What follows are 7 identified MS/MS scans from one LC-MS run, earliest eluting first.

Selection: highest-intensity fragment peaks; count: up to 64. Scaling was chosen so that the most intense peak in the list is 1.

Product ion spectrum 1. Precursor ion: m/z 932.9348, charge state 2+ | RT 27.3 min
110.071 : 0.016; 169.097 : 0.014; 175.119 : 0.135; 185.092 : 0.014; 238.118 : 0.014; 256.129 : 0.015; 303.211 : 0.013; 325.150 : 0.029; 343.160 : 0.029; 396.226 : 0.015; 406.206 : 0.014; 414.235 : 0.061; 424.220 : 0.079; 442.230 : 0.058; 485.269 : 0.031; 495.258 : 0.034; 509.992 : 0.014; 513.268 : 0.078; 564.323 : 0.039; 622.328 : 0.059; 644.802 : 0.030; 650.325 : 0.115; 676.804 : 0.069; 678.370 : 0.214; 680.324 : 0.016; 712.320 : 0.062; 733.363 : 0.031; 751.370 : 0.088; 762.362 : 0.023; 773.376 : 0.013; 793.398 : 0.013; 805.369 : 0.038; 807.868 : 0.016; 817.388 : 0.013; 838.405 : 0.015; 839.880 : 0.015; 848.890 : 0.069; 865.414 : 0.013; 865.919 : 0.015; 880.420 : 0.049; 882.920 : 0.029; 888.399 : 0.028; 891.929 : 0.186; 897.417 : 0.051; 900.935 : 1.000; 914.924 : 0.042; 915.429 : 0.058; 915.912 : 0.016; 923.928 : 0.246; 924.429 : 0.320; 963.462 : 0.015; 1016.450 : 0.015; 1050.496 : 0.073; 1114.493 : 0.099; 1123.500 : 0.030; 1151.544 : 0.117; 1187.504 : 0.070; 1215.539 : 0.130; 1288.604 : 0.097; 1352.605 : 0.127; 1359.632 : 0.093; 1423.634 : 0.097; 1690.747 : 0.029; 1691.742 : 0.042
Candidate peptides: {"APSSVAHTSM(+15.99)SDNGGFKR": "99%"}
Molecular formula: C76H121N25O28S
Matched intensity: 91%
Protein match: U5 small nuclear ribonucleoprotein TSSC4 (TSSC4, Q9Y5U2)
Interpreted peaks:
y1 +R	175.12
y2 +K	303.21
y5 +GGF	564.32
y6 +N	678.37
y7 +D	793.40
y8 +S	880.42
y10 +SM(+15.99)	1114.49
y11 +T	1215.54
y12 +H	1352.61
y12(2+)	676.80
y13 +A	1423.63
y13(2+)	712.32
y15(2+) +SV	805.37
y16(2+) +S	848.89
y17(2+) +P	897.42
b2 +AP	169.10
b3 +S	256.13
b4 +S	343.16
b5 +V	442.23
b6 +A	513.27
b7 +H	650.33
b8 +T	751.37
b9 +S	838.41
b12 +M(+15.99)SD	1187.50
b17	1690.75
y9-64	963.46
y10-64	1050.50
y11-64	1151.54
y12-64	1288.60
y12-64(2+)	644.80
y13-64	1359.63
y13-64(2+)	680.32
y15-64(2+)	773.38
y16-18(2+)	839.88
y17-64(2+)	865.41
y17-18(2+)	888.40
b3-18	238.12
b4-18	325.15
b5-18	424.22
b6-18	495.26
b8-18	733.36
b12-64	1123.50
a5	414.24
a6	485.27
a7	622.33
precursor-64(2+)	900.94
precursor-18(2+)	923.93
precursor-17(2+)	924.43
PS internal	185.09
H immonium	110.07
y17-64(2+) iso1	865.92
b17 iso1	1691.74

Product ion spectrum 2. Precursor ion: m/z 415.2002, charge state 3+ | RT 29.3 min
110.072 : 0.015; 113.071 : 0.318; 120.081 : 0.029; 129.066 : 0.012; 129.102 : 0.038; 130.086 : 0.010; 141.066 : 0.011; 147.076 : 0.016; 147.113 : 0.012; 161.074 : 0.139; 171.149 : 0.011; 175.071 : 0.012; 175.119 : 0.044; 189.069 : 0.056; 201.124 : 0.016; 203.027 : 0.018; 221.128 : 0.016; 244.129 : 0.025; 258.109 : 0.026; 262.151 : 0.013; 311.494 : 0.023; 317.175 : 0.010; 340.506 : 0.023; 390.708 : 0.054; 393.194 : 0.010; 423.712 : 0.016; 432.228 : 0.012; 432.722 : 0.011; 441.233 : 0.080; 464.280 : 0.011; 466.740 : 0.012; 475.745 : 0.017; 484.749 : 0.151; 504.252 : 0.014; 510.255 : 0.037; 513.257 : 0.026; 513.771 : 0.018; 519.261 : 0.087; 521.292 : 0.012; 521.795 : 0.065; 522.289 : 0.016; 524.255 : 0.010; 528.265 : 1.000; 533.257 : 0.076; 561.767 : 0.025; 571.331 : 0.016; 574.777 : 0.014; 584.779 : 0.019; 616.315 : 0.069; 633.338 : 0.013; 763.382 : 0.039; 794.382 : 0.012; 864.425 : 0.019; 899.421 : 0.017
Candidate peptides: {"GMSSTFSQRSR": "99%"}
Molecular formula: C49H82N18O18S
Matched intensity: 66%
Protein match: U5 small nuclear ribonucleoprotein TSSC4 (TSSC4, Q9Y5U2)
Interpreted peaks:
y1 +R	175.12
y2 +S	262.15
y5 +SQR	633.34
y5(2+)	317.18
y6(2+) +F	390.71
y7(2+) +T	441.23
y8(2+) +S	484.75
y9(2+) +S	528.27
b2 +GM	189.07
y5-17	616.32
y6-17	763.38
y7-17	864.43
y7-18(2+)	432.23
y7-17(2+)	432.72
y8-18(2+)	475.75
y9-18(2+)	519.26
y10-18(2+)	584.78
a2	161.07
SS-28 internal	147.08
SS internal	175.07
F immonium	120.08

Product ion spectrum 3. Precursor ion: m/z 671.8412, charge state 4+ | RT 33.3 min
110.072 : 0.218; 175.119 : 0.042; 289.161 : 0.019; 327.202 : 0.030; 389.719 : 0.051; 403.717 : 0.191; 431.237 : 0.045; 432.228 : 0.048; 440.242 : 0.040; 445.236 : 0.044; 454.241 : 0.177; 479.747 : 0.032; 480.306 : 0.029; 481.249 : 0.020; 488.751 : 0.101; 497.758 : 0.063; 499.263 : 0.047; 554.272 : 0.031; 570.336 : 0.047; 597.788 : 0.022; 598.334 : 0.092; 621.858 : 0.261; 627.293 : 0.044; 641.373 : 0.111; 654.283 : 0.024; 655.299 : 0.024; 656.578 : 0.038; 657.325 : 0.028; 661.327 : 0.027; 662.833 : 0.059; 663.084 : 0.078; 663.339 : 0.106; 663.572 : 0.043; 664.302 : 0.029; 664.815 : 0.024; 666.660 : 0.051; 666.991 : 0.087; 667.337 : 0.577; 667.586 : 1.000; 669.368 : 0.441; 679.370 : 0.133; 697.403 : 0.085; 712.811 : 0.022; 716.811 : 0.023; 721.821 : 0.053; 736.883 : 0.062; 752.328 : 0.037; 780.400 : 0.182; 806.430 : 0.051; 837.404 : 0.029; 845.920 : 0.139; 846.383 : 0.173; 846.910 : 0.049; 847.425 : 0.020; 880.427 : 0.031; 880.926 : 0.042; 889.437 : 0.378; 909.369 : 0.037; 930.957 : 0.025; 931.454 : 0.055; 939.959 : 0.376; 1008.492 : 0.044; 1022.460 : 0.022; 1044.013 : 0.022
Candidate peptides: {"RAPSSVAHTSMSDN(+0.98)GGFKRPLAPSGR": "90%"}
Molecular formula: C112H182N38O37S
Matched intensity: 80%
Protein match: U5 small nuclear ribonucleoprotein TSSC4 (TSSC4, Q9Y5U2)
Interpreted peaks:
y1 +R	175.12
y7	697.40
y12(2+)	621.86
y13(2+) +N(+0.98)	679.37
y14(2+) +D	736.88
y15(2+) +S	780.40
y16(2+) +M	845.92
y17(2+) +S	889.44
y18(2+) +T	939.96
y19(2+) +H	1008.49
y20(2+) +A	1044.01
b5	499.26
b6 +V	598.33
b7 +A	669.37
b8 +H	806.43
b8(2+)	403.72
b9(2+) +T	454.24
b10(2+) +S	497.76
b13(2+) +MSD	664.30
b14(2+) +N(+0.98)	721.82
y17-18(2+)	880.43
y17-17(2+)	880.93
y18-18(2+)	930.96
y18-17(2+)	931.45
b5-18	481.25
b9-18(2+)	445.24
b10-18(2+)	488.75
b11-18(2+)	554.27
b12-18(2+)	597.79
b13-18(2+)	655.30
b14-18(2+)	712.81
a6	570.34
a7	641.37
precursor-18(4+)	667.34
precursor-17(4+)	667.59
H immonium	110.07

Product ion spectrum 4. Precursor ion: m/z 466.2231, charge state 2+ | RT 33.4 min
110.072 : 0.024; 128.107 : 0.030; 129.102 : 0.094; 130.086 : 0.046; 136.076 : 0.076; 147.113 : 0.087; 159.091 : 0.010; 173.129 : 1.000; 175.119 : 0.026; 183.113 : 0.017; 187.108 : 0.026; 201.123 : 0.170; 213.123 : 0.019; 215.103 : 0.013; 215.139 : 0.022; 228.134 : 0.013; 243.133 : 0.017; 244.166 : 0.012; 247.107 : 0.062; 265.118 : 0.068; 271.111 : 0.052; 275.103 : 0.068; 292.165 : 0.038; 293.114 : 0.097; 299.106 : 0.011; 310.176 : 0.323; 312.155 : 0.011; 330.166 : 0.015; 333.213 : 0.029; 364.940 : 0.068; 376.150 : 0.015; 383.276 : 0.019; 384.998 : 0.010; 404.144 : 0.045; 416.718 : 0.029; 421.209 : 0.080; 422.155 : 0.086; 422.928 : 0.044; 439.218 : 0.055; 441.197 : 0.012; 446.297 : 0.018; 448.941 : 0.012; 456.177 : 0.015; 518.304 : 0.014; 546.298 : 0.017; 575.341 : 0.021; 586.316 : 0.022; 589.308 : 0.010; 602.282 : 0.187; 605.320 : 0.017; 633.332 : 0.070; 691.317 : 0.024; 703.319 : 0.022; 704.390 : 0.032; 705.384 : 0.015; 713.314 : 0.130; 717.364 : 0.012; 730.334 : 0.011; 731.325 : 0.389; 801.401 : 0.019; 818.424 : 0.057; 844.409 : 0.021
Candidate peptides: {"SLQ(+0.98)YEYK": "99%"}
Molecular formula: C43H62N8O15
Matched intensity: 76%
Protein match: U5 small nuclear ribonucleoprotein 200 kDa helicase (SNRNP200, O75643)
Interpreted peaks:
y1 +K	147.11
y2 +Y	310.18
y3 +E	439.22
y4 +Y	602.28
y5 +Q(+0.98)	731.33
y6 +L	844.41
b2 +SL	201.12
b3 +Q(+0.98)	330.17
y1-18	129.10
y1-17	130.09
y2-18	292.17
y3-18	421.21
y5-18	713.31
b2-18	183.11
b3-18	312.16
a2	173.13
LQ(+0.98)-28 internal	215.14
LQ(+0.98) internal	243.13
Q(+0.98)Y-28 internal	265.12
Q(+0.98)Y internal	293.11
Q(+0.98)YE-18 internal	404.14
Q(+0.98)YE internal	422.16
YEY internal	456.18
Y immonium	136.08

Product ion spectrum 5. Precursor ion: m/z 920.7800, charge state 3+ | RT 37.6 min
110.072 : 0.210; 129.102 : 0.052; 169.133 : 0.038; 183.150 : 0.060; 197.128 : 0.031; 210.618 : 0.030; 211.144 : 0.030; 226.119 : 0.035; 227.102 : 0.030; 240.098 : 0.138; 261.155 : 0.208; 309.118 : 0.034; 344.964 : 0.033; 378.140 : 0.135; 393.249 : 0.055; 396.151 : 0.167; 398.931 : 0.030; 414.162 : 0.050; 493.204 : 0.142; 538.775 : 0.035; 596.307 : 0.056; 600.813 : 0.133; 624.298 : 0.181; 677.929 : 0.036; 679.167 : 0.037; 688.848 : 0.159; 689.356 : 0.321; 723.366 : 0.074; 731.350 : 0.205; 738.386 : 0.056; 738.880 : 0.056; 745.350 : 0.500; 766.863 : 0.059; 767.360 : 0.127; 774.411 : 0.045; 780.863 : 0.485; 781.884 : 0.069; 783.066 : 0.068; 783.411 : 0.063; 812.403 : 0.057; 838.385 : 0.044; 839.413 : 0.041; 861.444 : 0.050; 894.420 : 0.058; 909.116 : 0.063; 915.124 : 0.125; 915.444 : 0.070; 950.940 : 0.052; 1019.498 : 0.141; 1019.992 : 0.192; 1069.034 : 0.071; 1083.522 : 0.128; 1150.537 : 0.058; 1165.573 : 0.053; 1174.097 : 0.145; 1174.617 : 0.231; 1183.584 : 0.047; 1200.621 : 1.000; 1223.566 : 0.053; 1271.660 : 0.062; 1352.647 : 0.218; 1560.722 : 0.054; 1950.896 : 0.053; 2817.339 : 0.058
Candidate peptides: {"(-17.03)-QQSSPLVNKEEEHAPELSANQTVNK": "90%"}
Molecular formula: C116H186N34O44
Matched intensity: 64%
Protein match: G patch domain-containing protein 1 (GPATCH1, Q9BRR8)
Interpreted peaks:
y2 +NK	261.16
y7	774.41
y8 +S	861.44
y11 +PEL	1200.62
y11(2+)	600.81
y12 +A	1271.66
y18(2+)	1019.50
y19(2+) +V	1069.03
y21(2+) +PL	1174.10
b2 +(-17.03)-QQ	240.10
b4 +SS	414.16
b6 +PL	624.30
b7 +V	723.37
b12	1352.65
b13(2+) +H	745.35
b14 +A	1560.72
b14(2+)	780.86
b21(2+)	1150.54
y1-18	129.10
y11-17	1183.58
y21-17(2+)	1165.57
b3-18	309.12
b4-18	396.15
b5-18	493.20
b10-18(2+)	538.78
a6	596.31
PL-28 internal	183.15
PL internal	211.14
PE internal	227.10
H immonium	110.07
y18(2+) iso1	1019.99

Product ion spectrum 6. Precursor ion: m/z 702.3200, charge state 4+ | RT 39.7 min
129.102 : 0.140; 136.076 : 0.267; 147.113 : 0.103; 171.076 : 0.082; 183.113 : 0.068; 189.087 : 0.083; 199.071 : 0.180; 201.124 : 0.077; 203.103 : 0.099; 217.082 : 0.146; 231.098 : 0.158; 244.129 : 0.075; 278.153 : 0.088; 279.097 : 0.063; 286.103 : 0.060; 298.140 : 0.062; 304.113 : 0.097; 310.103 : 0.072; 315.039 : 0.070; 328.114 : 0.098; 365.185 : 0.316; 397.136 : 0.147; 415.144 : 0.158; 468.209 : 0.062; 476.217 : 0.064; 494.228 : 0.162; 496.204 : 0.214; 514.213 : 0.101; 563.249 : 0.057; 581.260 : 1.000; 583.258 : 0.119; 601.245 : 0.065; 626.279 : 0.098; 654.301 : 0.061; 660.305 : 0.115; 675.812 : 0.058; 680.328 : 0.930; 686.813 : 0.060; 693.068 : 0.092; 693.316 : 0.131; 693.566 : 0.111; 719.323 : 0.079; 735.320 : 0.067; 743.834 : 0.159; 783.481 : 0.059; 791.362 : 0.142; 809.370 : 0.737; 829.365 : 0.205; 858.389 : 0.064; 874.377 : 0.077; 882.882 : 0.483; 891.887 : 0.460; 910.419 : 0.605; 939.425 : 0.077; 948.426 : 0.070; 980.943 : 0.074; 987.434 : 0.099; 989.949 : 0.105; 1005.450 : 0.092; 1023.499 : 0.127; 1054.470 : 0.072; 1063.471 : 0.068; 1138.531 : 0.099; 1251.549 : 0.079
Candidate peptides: {"ESESVSKEEKEQNYDLTEVSESMK via the M+1 peak": "90%"}
Molecular formula: C115H185N29O50S
Matched intensity: 76%
Protein match: Protein ecdysoneless homolog (ECD, O95905)
Interpreted peaks:
y1 +K	147.11
y2 +M	278.15
y3 +S	365.19
y4 +E	494.23
y5 +S	581.26
y6 +V	680.33
y7 +E	809.37
y8 +T	910.42
y9 +L	1023.50
y10 +D	1138.53
b2 +ES	217.08
b15(2+)	891.89
b16(2+) +L	948.43
b18(2+) +TE	1063.47
y1-18	129.10
y4-18	476.22
y5-18	563.25
y7-18	791.36
b2-18	199.07
b3-18	328.11
b4-18	415.14
b5-18	514.21
b6-18	601.25
b8-18	858.39
b9-18	987.43
b12-18(2+)	686.81
b13-18(2+)	743.83
b15-18(2+)	882.88
b16-18(2+)	939.43
b17-18(2+)	989.95
b18-18(2+)	1054.47
a2	189.09
TE-28 internal	203.10
TE internal	231.10
YD internal	279.10
SES-18 internal	286.10
SES internal	304.11
Y immonium	136.08

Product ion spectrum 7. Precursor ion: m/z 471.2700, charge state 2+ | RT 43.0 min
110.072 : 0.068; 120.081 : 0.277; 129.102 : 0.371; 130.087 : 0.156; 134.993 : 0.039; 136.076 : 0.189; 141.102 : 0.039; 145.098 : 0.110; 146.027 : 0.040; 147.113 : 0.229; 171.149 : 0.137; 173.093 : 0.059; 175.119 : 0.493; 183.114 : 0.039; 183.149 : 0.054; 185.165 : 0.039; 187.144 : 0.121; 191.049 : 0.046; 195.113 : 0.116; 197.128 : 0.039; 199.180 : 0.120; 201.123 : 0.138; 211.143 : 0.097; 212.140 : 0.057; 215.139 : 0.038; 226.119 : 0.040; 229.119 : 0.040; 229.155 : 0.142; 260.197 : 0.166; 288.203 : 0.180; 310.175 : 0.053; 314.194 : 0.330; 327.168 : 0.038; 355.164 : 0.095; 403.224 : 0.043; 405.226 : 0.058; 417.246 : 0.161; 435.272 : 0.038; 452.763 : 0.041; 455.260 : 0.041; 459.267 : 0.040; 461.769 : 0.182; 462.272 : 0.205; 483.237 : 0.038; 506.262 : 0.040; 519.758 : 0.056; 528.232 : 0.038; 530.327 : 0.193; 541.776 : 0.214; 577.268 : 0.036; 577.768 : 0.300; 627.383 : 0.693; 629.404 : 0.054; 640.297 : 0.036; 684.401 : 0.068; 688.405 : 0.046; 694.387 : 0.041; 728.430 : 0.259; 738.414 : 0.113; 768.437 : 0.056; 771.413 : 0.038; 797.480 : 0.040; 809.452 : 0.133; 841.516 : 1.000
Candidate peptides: {"(+43.01)-GITPLLER": "90%"}
Molecular formula: C41H72N12O13
Matched intensity: 39%
Protein match: Pre-mRNA-processing-splicing factor 8 (PRPF8, Q6P2Q9)
Interpreted peaks:
y1 +R	175.12
y3 +LE	417.25
y4 +L	530.33
y5 +P	627.38
y5(2+)	314.19
y6 +T	728.43
y7 +I	841.52
precursor-18(2+)	462.27

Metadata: Taxon: Homo sapiens. Proteolytic enzyme: trypsin. The peptide ions were fragmented by HCD.